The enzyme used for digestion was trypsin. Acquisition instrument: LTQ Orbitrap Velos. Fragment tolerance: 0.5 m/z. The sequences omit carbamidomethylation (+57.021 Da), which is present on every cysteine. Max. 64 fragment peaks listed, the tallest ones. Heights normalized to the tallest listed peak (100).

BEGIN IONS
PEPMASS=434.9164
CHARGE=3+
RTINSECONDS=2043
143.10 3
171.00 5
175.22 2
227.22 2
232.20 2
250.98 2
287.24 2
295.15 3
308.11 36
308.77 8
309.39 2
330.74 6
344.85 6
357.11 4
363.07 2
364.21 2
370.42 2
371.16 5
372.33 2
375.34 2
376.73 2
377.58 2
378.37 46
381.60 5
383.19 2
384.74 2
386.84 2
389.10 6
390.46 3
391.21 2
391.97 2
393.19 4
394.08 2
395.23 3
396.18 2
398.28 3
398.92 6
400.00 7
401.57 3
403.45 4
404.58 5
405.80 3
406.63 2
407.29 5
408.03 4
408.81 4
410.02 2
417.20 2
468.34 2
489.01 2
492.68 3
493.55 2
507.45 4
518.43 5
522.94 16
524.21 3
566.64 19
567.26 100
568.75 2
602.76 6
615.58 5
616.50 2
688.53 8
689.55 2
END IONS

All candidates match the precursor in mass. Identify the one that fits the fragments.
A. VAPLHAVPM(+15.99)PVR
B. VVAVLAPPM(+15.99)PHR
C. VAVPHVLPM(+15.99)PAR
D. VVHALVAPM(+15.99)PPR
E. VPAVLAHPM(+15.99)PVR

Option A: VAPLHAVPM(+15.99)PVR. Count of matched b and y ions: 13 for A, 4 for B, 7 for C, 5 for D and 11 for E.

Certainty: 0.99
Peak assignments: 615.58 (y5) | 567.26 (y10 2+) | 378.37 (y10 3+) | 688.53 (b7) | 308.11 (y5 2+ or y8 3+) | 616.50 (y5 iso1) | 689.55 (b7 iso1)